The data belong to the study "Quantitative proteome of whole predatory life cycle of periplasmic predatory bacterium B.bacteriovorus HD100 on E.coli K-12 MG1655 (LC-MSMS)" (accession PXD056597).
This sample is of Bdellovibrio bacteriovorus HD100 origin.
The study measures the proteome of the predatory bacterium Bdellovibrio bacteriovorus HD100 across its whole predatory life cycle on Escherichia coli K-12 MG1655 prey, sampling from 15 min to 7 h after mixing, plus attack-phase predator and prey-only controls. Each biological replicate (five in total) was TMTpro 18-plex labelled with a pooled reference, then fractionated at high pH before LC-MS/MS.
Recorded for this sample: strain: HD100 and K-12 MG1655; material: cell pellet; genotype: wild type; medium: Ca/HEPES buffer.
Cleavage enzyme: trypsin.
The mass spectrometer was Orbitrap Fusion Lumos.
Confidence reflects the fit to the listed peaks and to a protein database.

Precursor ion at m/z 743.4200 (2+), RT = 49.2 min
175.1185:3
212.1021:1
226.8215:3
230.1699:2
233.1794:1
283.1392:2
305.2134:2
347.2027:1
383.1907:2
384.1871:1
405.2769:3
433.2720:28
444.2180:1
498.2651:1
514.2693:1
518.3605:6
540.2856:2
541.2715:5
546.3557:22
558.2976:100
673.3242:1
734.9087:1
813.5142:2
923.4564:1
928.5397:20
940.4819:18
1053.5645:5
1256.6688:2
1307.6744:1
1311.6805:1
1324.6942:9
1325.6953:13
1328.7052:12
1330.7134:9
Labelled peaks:
175.1185 y1 +R
347.2027 y3 +AT
558.2976 y5 +PN
673.3242 y6 +D
940.4819 y9 +PVA
1053.5645 y10 +I
433.2720 b1 +[TMTpro]-Q
546.3557 b2 +I
813.5142 b5 +PVA
928.5397 b6 +D
444.2180 y4-17
540.2856 y5-18
541.2715 y5-17
923.4564 y9-17
405.2769 a1
518.3605 a2
734.9087 parent-17^2+
212.1021 internal-PN
283.1392 internal-PNA
383.1907 internal-PVAD
384.1871 internal-PNAT
305.2134 intact tag
Candidate: [TMTpro]-QIPVADPNATR
P(correct): 0.99
Formula: C58[13C]7H109N17[15N]2O20
Monoisotopic mass: 1484.8272 Da
Precursor error: -1.2 ppm
Matched intensity: 80%
Cleavages seen: 6 of 10
Source protein: Transketolase-like pyrimidine-binding domain-containing protein (Bd3475, Q6MHR5)
Protein positions: 32-42
Observed mass: 1484.825 Da
Stretches of unproven order: P3-A5, P7-N8, A9-T10